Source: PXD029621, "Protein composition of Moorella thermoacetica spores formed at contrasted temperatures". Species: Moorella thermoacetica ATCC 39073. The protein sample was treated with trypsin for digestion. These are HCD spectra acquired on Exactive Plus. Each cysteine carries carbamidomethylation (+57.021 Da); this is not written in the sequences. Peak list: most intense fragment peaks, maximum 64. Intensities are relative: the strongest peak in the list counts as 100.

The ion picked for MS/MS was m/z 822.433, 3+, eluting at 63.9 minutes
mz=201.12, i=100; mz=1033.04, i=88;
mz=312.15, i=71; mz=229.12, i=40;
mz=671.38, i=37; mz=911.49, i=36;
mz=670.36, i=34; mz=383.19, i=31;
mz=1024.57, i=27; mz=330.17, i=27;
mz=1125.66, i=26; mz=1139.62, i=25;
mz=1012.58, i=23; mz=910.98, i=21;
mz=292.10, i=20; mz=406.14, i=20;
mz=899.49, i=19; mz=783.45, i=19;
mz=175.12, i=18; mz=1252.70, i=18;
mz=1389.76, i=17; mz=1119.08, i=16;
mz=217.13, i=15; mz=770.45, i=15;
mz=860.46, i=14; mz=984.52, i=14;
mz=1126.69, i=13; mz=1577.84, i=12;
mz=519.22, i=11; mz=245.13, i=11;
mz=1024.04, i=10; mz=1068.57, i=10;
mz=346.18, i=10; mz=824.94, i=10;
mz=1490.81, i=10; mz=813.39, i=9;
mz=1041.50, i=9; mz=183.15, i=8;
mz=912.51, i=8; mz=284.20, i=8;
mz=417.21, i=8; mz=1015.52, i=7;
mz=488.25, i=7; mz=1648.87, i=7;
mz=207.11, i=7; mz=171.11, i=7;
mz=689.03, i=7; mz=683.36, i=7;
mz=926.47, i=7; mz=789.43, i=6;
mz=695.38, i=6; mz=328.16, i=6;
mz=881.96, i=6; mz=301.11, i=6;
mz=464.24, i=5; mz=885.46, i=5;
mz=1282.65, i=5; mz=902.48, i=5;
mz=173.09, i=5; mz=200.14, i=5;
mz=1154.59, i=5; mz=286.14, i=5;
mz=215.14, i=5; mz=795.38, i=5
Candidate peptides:
#1 DITAPFTAASTHLDLQIGSTHIR (99%)
Formula: C108H173N31O35
Theoretical neutral mass: 2464.2710 Da
Share of listed intensity explained: 68%
Bonds covered: 15 of 22
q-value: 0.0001
Source protein: Hydroxyneurosporene synthase (CrtC) (Moth_1148, Q2RJC7)
Location: 79-101
Observed mass: 2464.277 Da
Order not shown by the fragments: D1-I2, D14-Q16, G18-I22
Annotation: int IG 171.11 | int TA 173.09 | y1 175.12 | a2 201.12 | int IT 215.14 | int PF-CO 217.13 | b2 229.12 | int PF 245.13 | b3-H2O 312.15 | int PFT-H2O 328.16 | b3 330.17 | int PFT 346.18 | b4-H2O 383.19 | int TAPF 417.21 | int PFTAA 488.25 | y6 670.36 | y12^2 695.38 | y7 783.45 | y14^2 789.43 | y15^2 824.94 | y16^2 860.46 | y17^2 910.98 | y17^2 iso1 911.49 | y18^2 984.52 | y19-H2O^2 1024.04 | y19^2 1033.04 | y20^2 1068.57 | y21^2 1119.08 | y10 1139.62 | y11 1252.70 | y12 1389.76 | y13 1490.81 | y14 1577.84 | y15 1648.87